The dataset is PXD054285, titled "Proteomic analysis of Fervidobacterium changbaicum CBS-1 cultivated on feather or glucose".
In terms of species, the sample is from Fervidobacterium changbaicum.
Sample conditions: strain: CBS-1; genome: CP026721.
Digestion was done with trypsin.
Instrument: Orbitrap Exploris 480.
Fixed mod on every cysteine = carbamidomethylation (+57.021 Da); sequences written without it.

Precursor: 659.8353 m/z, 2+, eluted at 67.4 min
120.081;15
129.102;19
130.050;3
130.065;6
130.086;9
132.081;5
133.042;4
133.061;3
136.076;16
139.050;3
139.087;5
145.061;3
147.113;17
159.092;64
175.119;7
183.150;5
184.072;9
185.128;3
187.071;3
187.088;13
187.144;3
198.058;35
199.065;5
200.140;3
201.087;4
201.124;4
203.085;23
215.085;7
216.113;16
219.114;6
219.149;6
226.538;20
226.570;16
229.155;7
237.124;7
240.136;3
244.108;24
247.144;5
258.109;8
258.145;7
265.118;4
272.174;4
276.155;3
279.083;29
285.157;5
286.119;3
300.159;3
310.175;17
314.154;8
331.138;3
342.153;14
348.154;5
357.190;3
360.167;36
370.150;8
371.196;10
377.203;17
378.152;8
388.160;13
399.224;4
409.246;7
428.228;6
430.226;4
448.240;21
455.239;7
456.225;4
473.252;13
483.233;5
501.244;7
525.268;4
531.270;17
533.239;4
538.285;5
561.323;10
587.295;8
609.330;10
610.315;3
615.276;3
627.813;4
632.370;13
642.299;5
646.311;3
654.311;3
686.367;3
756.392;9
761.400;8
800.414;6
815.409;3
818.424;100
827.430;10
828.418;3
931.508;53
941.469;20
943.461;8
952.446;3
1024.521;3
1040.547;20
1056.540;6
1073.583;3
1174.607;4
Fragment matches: 147.113 [y1]; 276.155 [y2]; 377.203 [y3]; 448.240 [y4]; 561.323 [y5]; 761.400 [y7]; 818.424 [y8]; 931.508 [y9]; 1174.607 [y11]; 145.061 [b2]; 388.160 [b4]; 501.244 [b5]; 129.102 [y1-H2O]; 130.086 [y1-NH3]; 258.145 [y2-H2O]; 430.226 [y4-H2O]; 800.414 [y8-H2O]; 184.072 [b3-H2O]; 370.150 [b4-H2O]; 483.233 [b5-H2O]; 360.167 [a4]; 473.252 [a5]; 258.109 [internal-GEA]; 331.138 [internal-SGW]; 357.190 [internal-GWL]; 159.092 [Imm-W]
Best hit: GSGWLGEAIATEK - almost certain, 99%
Modifications: none
Calculated monoisotopic mass: 1317.6565 Da
Precursor mass error: -0.3 ppm
Intensity explained: 43%
Cleavages seen: 9 of 12
Peptide ends: one end was not made by the enzyme